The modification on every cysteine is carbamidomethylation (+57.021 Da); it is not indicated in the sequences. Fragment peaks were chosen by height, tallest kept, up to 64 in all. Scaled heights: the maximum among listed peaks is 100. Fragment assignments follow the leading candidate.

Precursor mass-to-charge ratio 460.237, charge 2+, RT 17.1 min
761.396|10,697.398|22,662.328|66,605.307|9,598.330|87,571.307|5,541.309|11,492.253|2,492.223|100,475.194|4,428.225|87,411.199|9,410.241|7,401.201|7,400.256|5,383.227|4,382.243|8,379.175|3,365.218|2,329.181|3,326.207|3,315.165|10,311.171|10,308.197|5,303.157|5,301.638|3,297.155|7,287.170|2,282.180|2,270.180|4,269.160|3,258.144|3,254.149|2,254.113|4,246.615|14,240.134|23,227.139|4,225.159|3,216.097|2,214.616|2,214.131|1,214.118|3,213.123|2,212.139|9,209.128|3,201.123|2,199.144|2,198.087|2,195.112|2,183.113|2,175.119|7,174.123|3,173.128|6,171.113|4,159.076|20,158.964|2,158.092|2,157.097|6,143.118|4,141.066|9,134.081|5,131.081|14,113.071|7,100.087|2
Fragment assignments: y4 at 492.223 | y4-CH4SO at 428.225 | y6-CH4SO at 598.330 | y6 at 662.328 | b3-H2O at 240.134 | y7-CH4SO at 697.398 | b2 at 159.076 | a2 at 131.081 | y4 2+ at 246.615 | y5-CH4SO at 541.309 | y7 at 761.396 | b4 at 315.165 | y5 at 605.307 | b2-H2O at 141.066 | b5-H2O at 410.241 | b4-H2O at 297.155 | y1 at 175.119 | internal VG at 157.097 | internal TV-CO at 173.128 | y5 2+ at 303.157 | y4-NH3 at 475.194 | internal LP[Oxidation] at 227.139 | internal VGLP[Oxidation] at 383.227 | internal GL at 171.113 | internal VGL at 270.180 | internal GL-CO at 143.118 | b3 at 258.144 | y3 at 379.175 | y4-CH4SO 2+ at 214.616 | y1-NH3 at 158.092 | internal TV at 201.123 | a4 at 287.170 | internal LP[Oxidation]-CO at 199.144 | internal TV-H2O at 183.113
Candidate sequences: {"GTVGLP[Oxidation]GM[Oxidation]R": "90%"}
Modified residues: oxidation on P6 and oxidation on M8
Chemical formula: C37H66N12O13S
Explained intensity: 83%
Cleavages seen: 6 of 8
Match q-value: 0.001
Stretches of unproven order: G1-T2, G7-M8

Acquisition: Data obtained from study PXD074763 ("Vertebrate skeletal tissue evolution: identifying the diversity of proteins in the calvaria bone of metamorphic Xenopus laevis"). Organism(s): Xenopus laevis. The study characterises the protein composition of calvaria (frontoparietal) bone from metamorphic Xenopus laevis tadpoles, to compare variation between sister proteins produced by gene duplication. Bone matrix proteins were extracted sequentially with guanidine (E1) and then EDTA (E2) and analysed by shotgun proteomics. Recorded for this sample: material: calvaria bone (frontoparietal); time: stage NF60 (metamorphic tadpole). Digestion: trypsin. Which instrument and fragmentation? Q Exactive HF-X and HCD.